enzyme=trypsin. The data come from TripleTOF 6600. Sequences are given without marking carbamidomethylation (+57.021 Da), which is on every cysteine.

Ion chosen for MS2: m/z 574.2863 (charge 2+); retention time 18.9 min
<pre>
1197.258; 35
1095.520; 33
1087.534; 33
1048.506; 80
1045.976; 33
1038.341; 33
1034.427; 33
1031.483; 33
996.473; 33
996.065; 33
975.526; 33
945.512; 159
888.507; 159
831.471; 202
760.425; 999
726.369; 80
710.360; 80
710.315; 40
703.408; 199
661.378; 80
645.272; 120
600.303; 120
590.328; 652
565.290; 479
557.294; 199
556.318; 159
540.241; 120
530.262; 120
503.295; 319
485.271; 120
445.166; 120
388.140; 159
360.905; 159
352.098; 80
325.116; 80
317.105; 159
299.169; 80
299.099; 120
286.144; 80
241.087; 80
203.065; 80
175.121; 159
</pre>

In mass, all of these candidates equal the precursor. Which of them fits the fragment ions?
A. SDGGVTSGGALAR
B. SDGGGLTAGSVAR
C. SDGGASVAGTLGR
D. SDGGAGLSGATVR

Select D (SDGGAGLSGATVR).

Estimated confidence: confident
Annotation:
y(1)	175.121
b(2)	203.065
b(4)-H2O	299.099
int GAGL	299.169
b(4)	317.105
b(5)	388.140
b(6)	445.166
y(5)	503.295
b(7)-H2O	540.241
precursor-H2O^2	565.290
y(6)	590.328
b(8)	645.272
y(7)	703.408
y(8)	760.425
y(9)	831.471
y(10)	888.507
y(11)	945.512